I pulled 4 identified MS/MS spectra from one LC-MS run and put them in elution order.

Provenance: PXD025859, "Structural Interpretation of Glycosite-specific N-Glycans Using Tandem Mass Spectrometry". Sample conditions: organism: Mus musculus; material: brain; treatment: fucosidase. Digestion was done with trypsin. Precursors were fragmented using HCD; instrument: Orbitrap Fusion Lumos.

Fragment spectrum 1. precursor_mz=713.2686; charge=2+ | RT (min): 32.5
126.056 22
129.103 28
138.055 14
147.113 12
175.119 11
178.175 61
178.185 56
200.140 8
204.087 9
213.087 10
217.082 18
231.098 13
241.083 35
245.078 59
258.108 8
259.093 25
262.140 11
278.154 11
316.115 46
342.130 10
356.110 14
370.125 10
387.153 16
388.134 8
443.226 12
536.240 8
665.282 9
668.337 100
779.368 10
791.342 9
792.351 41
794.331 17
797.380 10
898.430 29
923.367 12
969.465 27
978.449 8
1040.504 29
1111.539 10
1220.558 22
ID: EEDEEEEEEMK [confident, 99%]
Modifications: none
Cleavages seen: 7 of 10
Observed mass: 1424.523 Da
Interpreted peaks:
126.056 22 unassigned
129.103 28 y1-H2O
138.055 14 unassigned
147.113 12 y1
175.119 11 unassigned
178.175 61 unassigned
178.185 56 unassigned
200.140 8 unassigned
204.087 9 unassigned
213.087 10 unassigned
217.082 18 unassigned
231.098 13 a2
241.083 35 b2-H2O
245.078 59 unassigned
258.108 8 unassigned
259.093 25 b2
262.140 11 unassigned
278.154 11 y2
316.115 46 unassigned
342.130 10 unassigned
356.110 14 b3-H2O
370.125 10 unassigned
387.153 16 unassigned
388.134 8 unassigned
443.226 12 unassigned
536.240 8 y4
665.282 9 y5
668.337 100 unassigned
779.368 10 unassigned
791.342 9 unassigned
792.351 41 unassigned
794.331 17 y6
797.380 10 unassigned
898.430 29 unassigned
923.367 12 y7
969.465 27 unassigned
978.449 8 unassigned
1040.504 29 unassigned
1111.539 10 unassigned
1220.558 22 unassigned

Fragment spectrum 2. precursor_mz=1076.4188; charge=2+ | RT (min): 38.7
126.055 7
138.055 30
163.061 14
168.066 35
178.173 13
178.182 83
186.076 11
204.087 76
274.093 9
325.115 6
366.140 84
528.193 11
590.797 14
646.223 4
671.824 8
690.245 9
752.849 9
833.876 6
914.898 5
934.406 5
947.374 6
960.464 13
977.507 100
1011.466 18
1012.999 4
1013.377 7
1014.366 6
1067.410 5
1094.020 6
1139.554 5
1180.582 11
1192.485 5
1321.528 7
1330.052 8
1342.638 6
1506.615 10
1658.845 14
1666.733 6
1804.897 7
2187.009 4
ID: EEEEEGQEEEEEEDEGVK [fairly confident, 90%]
Modifications: none
Cleavages seen: 5 of 17
Observed mass: 2150.823 Da
Interpreted peaks:
126.055 7 unassigned
138.055 30 unassigned
163.061 14 unassigned
168.066 35 unassigned
178.173 13 unassigned
178.182 83 unassigned
186.076 11 unassigned
204.087 76 unassigned
274.093 9 unassigned
325.115 6 unassigned
366.140 84 unassigned
528.193 11 unassigned
590.797 14 unassigned
646.223 4 b5
671.824 8 unassigned
690.245 9 unassigned
752.849 9 unassigned
833.876 6 unassigned
914.898 5 unassigned
934.406 5 y8
947.374 6 y16++
960.464 13 unassigned
977.507 100 unassigned
1011.466 18 unassigned
1012.999 4 unassigned
1013.377 7 unassigned
1014.366 6 unassigned
1067.410 5 precursor-H2O++
1094.020 6 unassigned
1139.554 5 unassigned
1180.582 11 unassigned
1192.485 5 y10
1321.528 7 y11
1330.052 8 unassigned
1342.638 6 unassigned
1506.615 10 y13
1658.845 14 unassigned
1666.733 6 unassigned
1804.897 7 unassigned
2187.009 4 unassigned

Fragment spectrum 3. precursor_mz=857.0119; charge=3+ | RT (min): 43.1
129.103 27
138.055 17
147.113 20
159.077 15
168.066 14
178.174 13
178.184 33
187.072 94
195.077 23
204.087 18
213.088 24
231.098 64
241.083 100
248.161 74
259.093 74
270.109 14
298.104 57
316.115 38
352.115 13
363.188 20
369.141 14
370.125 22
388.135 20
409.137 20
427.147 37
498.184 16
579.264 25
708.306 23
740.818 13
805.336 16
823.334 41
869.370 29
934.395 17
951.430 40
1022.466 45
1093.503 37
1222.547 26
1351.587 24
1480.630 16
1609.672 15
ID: EEGEEEEGAEEEEAAKDESEDTK [confident, 99%]
Modifications: none
Cleavages seen: 16 of 22
Observed mass: 2568.014 Da
Interpreted peaks:
129.103 27 y1-H2O
138.055 17 unassigned
147.113 20 y1
159.077 15 int EG-CO
168.066 14 unassigned
178.174 13 unassigned
178.184 33 unassigned
187.072 94 int EG
195.077 23 unassigned
204.087 18 unassigned
213.088 24 unassigned
231.098 64 a2
241.083 100 b2-H2O
248.161 74 y2
259.093 74 b2
270.109 14 unassigned
298.104 57 b3-H2O
316.115 38 b3
352.115 13 unassigned
363.188 20 y3
369.141 14 unassigned
370.125 22 int EEE-H2O
388.135 20 int EEE
409.137 20 unassigned
427.147 37 b4-H2O
498.184 16 unassigned
579.264 25 y5
708.306 23 y6
740.818 13 y13++
805.336 16 y14++
823.334 41 y7
869.370 29 y16++
934.395 17 y8-NH3
951.430 40 y8
1022.466 45 y9
1093.503 37 y10
1222.547 26 y11
1351.587 24 y12
1480.630 16 y13
1609.672 15 y14

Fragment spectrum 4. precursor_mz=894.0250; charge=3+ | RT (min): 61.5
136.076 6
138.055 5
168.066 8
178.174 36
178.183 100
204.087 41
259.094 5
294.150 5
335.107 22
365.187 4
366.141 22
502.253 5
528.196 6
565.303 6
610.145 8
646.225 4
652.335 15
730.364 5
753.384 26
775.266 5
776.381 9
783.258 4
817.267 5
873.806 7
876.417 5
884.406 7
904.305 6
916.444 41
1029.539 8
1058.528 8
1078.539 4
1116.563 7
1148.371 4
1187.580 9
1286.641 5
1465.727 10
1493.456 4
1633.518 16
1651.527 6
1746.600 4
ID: EEEEEEEDEDDDASLYTSSLAM[Oxidation]K [confident, 99%]
Modifications: oxidation on M22
Cleavages seen: 14 of 22
Observed mass: 2679.053 Da
Interpreted peaks:
136.076 6 immonium Y
138.055 5 unassigned
168.066 8 unassigned
178.174 36 unassigned
178.183 100 unassigned
204.087 41 unassigned
259.094 5 b2
294.150 5 y2
335.107 22 unassigned
365.187 4 y3
366.141 22 unassigned
502.253 5 unassigned
528.196 6 unassigned
565.303 6 y5
610.145 8 unassigned
646.225 4 b5
652.335 15 y6
730.364 5 unassigned
753.384 26 y7
775.266 5 b6
776.381 9 unassigned
783.258 4 unassigned
817.267 5 unassigned
873.806 7 unassigned
876.417 5 unassigned
884.406 7 unassigned
904.305 6 b7
916.444 41 y8
1029.539 8 y9
1058.528 8 unassigned
1078.539 4 unassigned
1116.563 7 y10
1148.371 4 b9
1187.580 9 unassigned
1286.641 5 unassigned
1465.727 10 unassigned
1493.456 4 b12
1633.518 16 b14-H2O
1651.527 6 b14
1746.600 4 b15-H2O